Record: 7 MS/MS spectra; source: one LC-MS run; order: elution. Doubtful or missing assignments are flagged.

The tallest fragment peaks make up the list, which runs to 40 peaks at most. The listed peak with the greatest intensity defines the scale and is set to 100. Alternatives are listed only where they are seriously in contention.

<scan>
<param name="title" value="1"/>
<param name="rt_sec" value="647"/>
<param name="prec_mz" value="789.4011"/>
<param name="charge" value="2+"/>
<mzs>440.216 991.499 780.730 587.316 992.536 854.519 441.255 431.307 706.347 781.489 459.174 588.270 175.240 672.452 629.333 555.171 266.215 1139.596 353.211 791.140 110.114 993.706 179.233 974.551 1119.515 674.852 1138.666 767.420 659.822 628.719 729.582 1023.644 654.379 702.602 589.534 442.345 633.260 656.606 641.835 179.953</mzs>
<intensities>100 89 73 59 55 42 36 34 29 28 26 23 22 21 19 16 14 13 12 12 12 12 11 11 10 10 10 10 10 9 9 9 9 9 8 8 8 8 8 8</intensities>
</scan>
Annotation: 767.420 [y6] | 991.499 [y8 +HS] | 706.347 [b6-H2O]
Match: SFSHKHSLVDHQR
Estimated confidence: weak

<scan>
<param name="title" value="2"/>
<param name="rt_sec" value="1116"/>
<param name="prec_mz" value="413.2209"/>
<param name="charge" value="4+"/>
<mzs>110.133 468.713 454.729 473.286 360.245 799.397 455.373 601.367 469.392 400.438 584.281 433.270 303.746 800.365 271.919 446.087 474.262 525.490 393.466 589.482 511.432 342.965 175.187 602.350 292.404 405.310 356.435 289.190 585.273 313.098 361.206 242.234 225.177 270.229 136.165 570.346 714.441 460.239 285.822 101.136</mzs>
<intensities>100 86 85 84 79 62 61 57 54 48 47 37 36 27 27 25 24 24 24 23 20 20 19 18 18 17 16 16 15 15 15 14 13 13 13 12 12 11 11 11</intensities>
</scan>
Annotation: 473.286 [y4] | 799.397 [b6]
Match: RLYHNDHIQIANR
Estimated confidence: weak

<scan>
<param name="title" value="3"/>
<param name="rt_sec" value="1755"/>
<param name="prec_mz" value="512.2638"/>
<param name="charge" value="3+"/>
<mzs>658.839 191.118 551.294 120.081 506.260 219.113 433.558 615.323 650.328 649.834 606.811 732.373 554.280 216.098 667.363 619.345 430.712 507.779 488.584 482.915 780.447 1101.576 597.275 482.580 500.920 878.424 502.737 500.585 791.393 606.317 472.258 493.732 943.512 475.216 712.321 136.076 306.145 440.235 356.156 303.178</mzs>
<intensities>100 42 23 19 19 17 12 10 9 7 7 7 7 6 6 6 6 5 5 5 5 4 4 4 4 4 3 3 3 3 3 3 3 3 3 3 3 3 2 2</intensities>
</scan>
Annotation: 303.178 [y2 +QR] | 440.235 [y3 +H] | 554.280 [y4 +N] | 667.363 [y5 +L] | 780.447 [y6 +L] | 943.512 [y7 +Y] | 472.258 [y7++] | 507.779 [y8++ +A] | 1101.576 [y9 +S] | 551.294 [y9++] | 615.323 [y10++ +Q] | 658.839 [y11++ +S] | 732.373 [y12++ +F] | 488.584 [y12+++] | 219.113 [b2 +AF] | 306.145 [b3 +S] | 606.317 [y10-H2O++] | 606.811 [y10-NH3++] | 649.834 [y11-H2O++] | 191.118 [a2] | 506.260 [prec-H2O+++] | 216.098 [int SQ] | 120.081 [immonium F] | 136.076 [immonium Y]
Match: AFSQSAYLLNHQR
Estimated confidence: very strong

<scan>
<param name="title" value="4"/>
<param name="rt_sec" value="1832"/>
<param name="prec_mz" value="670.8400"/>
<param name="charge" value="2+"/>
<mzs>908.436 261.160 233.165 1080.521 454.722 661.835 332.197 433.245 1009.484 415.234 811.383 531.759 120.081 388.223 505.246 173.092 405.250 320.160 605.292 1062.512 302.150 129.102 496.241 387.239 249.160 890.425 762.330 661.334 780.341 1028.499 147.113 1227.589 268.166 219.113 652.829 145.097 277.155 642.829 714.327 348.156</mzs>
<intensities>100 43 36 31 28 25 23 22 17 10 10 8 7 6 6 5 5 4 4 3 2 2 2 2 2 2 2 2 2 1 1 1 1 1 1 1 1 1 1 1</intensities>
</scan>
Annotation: 147.113 [y1 +K] | 714.327 [y6] | 811.383 [y7 +P] | 908.436 [y8 +P] | 454.722 [y8++] | 1009.484 [y9 +T] | 505.246 [y9++] | 1080.521 [y10 +A] | 1227.589 [y11 +F] | 261.160 [b2 +LF] | 332.197 [b3 +A] | 433.245 [b4 +T] | 129.102 [y1-H2O] | 890.425 [y8-H2O] | 496.241 [y9-H2O++] | 1062.512 [y10-H2O] | 531.759 [y10-H2O++] | 605.292 [y11-H2O++] | 415.234 [b4-H2O] | 233.165 [a2] | 405.250 [a4] | 661.835 [prec-H2O++] | 145.097 [int AT-CO] | 173.092 [int AT] | 219.113 [int FA] | 302.150 [int FAT-H2O] | 320.160 [int FAT] | 120.081 [immonium F]
Match: LFATPPSSTYEK
Estimated confidence: very strong

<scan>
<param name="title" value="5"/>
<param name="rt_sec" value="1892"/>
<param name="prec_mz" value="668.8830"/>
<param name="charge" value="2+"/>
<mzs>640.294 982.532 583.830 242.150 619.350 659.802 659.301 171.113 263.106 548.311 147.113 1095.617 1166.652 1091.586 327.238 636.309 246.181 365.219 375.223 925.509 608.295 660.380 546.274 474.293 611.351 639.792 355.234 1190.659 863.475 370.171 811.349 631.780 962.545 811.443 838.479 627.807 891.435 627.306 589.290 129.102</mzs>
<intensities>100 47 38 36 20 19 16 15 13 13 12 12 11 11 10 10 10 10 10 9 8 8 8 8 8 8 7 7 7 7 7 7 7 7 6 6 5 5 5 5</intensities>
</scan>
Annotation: 147.113 [y1 +K] | 246.181 [y2 +V] | 375.223 [y3 +E] | 474.293 [y4 +V] | 611.351 [y5 +H] | 838.479 [y7 +NL] | 925.509 [y8 +S] | 982.532 [y9 +G] | 1095.617 [y10 +L] | 548.311 [y10++] | 1166.652 [y11 +A] | 583.830 [y11++] | 619.350 [y12++ +A] | 171.113 [b2 +VA] | 242.150 [b3 +A] | 355.234 [b4 +L] | 863.475 [b9] | 962.545 [b10 +V] | 1091.586 [b11 +E] | 1190.659 [b12 +V] | 129.102 [y1-H2O] | 327.238 [a4]
Match: VAALGSNLHVEVK
Estimated confidence: very strong

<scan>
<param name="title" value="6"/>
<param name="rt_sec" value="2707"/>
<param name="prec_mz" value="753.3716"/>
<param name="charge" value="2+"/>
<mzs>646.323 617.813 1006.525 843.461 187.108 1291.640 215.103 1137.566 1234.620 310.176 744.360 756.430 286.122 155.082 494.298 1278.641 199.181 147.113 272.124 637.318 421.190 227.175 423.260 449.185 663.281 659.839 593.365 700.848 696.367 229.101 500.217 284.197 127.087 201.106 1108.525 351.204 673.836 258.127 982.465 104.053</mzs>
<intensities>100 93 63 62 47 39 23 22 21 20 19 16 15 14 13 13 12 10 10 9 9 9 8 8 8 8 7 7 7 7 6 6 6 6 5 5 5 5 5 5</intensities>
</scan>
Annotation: 147.113 [y1 +K] | 310.176 [y2 +Y] | 423.260 [y3 +L] | 494.298 [y4 +A] | 593.365 [y5 +V] | 756.430 [y6 +Y] | 843.461 [y7 +S] | 1006.525 [y8 +Y] | 1137.566 [y9 +M] | 1234.620 [y10 +P] | 617.813 [y10++] | 1291.640 [y11 +G] | 646.323 [y11++] | 215.103 [b2 +DV] | 272.124 [b3 +G] | 500.217 [b5 +PM] | 663.281 [b6 +Y] | 637.318 [y11-H2O++] | 187.108 [a2] | 744.360 [prec-H2O++] | 127.087 [int GP-CO] | 155.082 [int GP] | 201.106 [int PM-CO] | 229.101 [int PM] | 284.197 [int VAL] | 286.122 [int GPM] | 449.185 [int GPMY] | 104.053 [immonium M]
Match: DVGPMYSYVALYK
Estimated confidence: very strong

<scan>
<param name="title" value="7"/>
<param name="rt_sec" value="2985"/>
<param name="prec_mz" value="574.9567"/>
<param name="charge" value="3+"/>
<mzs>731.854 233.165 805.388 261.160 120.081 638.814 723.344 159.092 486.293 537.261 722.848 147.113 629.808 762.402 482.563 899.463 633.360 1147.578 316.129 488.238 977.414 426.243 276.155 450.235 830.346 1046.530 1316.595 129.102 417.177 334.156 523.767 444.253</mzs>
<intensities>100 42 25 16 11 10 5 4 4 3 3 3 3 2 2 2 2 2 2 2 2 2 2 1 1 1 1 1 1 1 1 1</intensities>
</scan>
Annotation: 147.113 [y1 +K] | 276.155 [y2 +E] | 486.293 [y4 +PL] | 633.360 [y5 +F] | 762.402 [y6 +E] | 899.463 [y7 +H] | 450.235 [y7++] | 1046.530 [y8 +F] | 523.767 [y8++] | 1147.578 [y9 +T] | 638.814 [y10++ +E] | 731.854 [y11++ +W] | 488.238 [y11+++] | 805.388 [y12++ +F] | 537.261 [y12+++] | 261.160 [b2 +LF] | 129.102 [y1-H2O] | 629.808 [y10-H2O++] | 722.848 [y11-H2O++] | 723.344 [y11-NH3++] | 233.165 [a2] | 316.129 [int WE] | 334.156 [int FW] | 417.177 [int WET] | 120.081 [immonium F] | 159.092 [immonium W]
Match: LFWETFHEFPLEK
Estimated confidence: very strong

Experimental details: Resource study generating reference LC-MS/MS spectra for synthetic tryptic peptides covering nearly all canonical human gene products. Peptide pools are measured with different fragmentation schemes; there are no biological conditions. Tandem mass spectra were obtained by HCD. Material: synthetic peptides.